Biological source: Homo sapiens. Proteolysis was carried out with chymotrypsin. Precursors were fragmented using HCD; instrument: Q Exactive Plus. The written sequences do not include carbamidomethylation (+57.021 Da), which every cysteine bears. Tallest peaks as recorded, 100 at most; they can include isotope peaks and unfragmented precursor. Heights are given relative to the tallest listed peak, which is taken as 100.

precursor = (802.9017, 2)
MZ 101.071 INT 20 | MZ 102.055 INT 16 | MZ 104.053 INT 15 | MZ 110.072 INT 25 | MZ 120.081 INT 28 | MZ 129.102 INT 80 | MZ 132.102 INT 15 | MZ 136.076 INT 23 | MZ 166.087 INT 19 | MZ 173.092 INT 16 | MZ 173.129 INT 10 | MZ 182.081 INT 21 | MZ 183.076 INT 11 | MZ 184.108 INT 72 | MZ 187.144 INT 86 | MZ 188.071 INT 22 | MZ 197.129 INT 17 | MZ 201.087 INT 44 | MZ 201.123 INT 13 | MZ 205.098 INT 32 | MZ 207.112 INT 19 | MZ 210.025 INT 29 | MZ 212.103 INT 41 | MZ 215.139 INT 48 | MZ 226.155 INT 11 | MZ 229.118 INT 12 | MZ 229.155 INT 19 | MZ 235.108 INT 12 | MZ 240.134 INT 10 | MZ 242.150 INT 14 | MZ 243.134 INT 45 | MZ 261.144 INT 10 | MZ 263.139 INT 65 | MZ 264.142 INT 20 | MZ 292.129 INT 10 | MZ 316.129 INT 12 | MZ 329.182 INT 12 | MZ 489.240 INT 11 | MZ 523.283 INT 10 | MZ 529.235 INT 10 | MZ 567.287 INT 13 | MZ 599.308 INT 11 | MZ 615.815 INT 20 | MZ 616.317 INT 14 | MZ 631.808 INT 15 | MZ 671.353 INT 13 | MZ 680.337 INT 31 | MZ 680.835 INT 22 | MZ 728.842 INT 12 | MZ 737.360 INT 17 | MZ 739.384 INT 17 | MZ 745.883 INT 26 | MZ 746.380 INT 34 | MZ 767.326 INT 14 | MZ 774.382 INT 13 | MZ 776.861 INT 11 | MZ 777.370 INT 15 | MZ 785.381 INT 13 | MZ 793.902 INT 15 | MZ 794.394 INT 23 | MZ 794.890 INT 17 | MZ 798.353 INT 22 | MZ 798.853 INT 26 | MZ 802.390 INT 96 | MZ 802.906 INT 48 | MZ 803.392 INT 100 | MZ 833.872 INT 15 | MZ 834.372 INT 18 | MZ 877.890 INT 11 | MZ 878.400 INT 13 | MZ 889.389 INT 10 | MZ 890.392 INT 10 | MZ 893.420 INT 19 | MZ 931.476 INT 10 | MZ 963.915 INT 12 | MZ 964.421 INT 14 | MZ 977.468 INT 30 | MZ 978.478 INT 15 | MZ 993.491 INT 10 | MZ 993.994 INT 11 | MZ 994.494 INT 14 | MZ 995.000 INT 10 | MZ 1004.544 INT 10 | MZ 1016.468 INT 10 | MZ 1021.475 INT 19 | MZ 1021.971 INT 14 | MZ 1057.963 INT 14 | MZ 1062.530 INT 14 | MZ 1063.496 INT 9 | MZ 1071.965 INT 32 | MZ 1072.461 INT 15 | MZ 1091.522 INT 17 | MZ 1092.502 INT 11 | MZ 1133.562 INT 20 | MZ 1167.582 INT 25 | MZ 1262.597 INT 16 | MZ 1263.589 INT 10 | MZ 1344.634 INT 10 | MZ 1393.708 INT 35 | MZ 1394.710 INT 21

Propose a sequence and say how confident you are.
1. NPPKFSKVEDMAEL (firm)

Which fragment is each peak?
- imm E, 102.055
- imm M, 104.053
- imm F, 120.081
- y1, 132.102
- a2, 184.108
- b2, 212.103
- y2-H2O, 243.134
- y2, 261.144
- b3-NH3, 292.129
- b5-NH3, 567.287
- b6, 671.353
- b13-NH3 2+, 728.842
- b13 2+, 737.360
- y13 2+, 745.883
- y13 2+ isotope, 746.380
- precursor-H2O 2+, 793.902
- precursor-NH3 2+, 794.394
- precursor-NH3 2+ isotope, 794.890
- precursor 2+, 802.906
- y12, 1393.708
- y12 isotope, 1394.710

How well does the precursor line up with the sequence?
Compared with the calculated m/z (802.9031), the error amounts to -1.7 ppm.

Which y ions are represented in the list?
y1, y2, y12 and y13.

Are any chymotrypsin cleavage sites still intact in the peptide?
The missed-cleavage count is 1, with no cut after F5.

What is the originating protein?
Myosin-10 (MYH10, P35580), residues 80 to 93; the same sequence is also encoded elsewhere (other genes: 2).